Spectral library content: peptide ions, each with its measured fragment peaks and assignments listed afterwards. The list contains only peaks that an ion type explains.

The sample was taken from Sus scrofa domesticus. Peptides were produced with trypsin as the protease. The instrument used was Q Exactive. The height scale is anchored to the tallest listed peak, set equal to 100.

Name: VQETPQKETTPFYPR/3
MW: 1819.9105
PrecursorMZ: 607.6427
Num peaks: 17
101.071 12 immonium Q
102.056 12 immonium E
120.081 82 immonium F
136.075 61 immonium Y
175.119 14 y1
211.108 17 b2-NH3
228.134 37 b2
272.171 17 y2
340.182 31 y5^2+
354.212 14 int(PQK)
359.191 10 int(KET)
435.233 11 y3
582.301 34 y4
679.354 100 y5
682.353 11 y11^2+
881.442 27 y7
1138.576 15 y9
How sure: 0.99

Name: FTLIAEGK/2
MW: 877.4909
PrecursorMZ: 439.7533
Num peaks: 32
102.055 3 immonium E
120.081 100 immonium F
129.102 23 y1-H2O
130.086 5 y1-NH3
147.112 8 y1
173.092 1 int(AE-CO)
185.128 4 int(IA)
186.123 6 y2-H2O
187.107 1 y2-NH3
187.144 8 int(TL-CO)
197.128 3 int(TL-H2O)
199.180 9 int(LI-CO)
201.087 4 int(AE)
204.134 29 y2
215.139 8 int(TL)
221.128 32 a2
227.175 7 int(LI)
231.112 15 b2-H2O
249.123 11 b2
258.108 3 int(AEG)
298.212 4 int(LIA)
314.170 1 int(IAE)
315.166 16 y3-H2O
328.221 3 int(TLI)
333.176 11 y3
344.197 5 b3-H2O
399.259 1 int(TLIA)
404.213 33 y4
517.298 17 y5
630.381 20 y6
713.412 1 y7-H2O
731.427 9 y7
How sure: 0.99

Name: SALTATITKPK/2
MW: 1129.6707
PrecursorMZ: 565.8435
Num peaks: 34
129.102 100 y1-H2O
130.086 6 y1-NH3
131.081 72 a2
147.113 10 y1
159.076 63 b2
173.092 9 int(TA)
187.144 25 int(LT-CO)
197.128 11 int(LT-H2O)
212.140 6 int(TK-H2O)
215.139 45 int(LT)
226.155 9 y2-H2O
227.139 26 y2-NH3
230.150 92 int(TK)
244.166 71 y2
254.149 7 b3-H2O
256.128 9 int(TAT-H2O)
272.160 33 b3
274.139 19 int(TAT)
355.196 21 b4-H2O
370.738 7 y7-H2O^2+
372.259 20 y3
373.206 12 b4
387.223 24 int(LTAT)
421.259 7 y8-H2O^2+
426.232 8 b5-H2O
473.308 38 y4
477.804 11 y9-H2O^2+
486.809 9 y9^2+
586.389 31 y5
687.439 72 y6
740.464 8 y7-H2O
758.476 92 y7
859.522 99 y8
972.599 11 y9
How sure: 0.99

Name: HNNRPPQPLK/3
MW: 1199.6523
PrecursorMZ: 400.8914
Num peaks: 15
101.071 7 immonium Q
101.108 4 immonium K
110.072 80 immonium H
112.087 5 immonium R-NH3
129.102 100 y1-H2O
130.086 38 y1-NH3
147.113 36 y1
252.110 6 b2
260.197 6 y2
310.156 8 b5^2+
358.682 6 b6^2+
414.196 4 b7-NH3^2+
422.712 43 b7^2+
471.239 7 b8^2+
844.415 7 b7
How sure: 0.99

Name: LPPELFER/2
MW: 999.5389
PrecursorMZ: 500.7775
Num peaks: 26
102.055 2 immonium E
112.087 1 immonium R-NH3
120.081 24 immonium F
158.092 2 y1-NH3
175.119 16 y1
183.149 22 a2
199.107 4 int(PE-CO)
211.144 12 b2
215.140 1 int(EL-CO)
227.102 9 int(PE)
233.164 9 int(LF-CO)
243.134 2 int(EL)
261.159 4 int(LF)
324.153 2 int(PPE)
340.188 5 int(PEL)
395.707 26 y6^2+
434.204 3 y3-NH3
444.234 29 y7^2+
451.229 4 y3
564.312 16 y4
616.300 1 int(PELFE)
693.357 14 y5
772.392 1 y6-H2O
773.379 4 y6-NH3
790.408 100 y6
887.458 4 y7
How sure: 0.99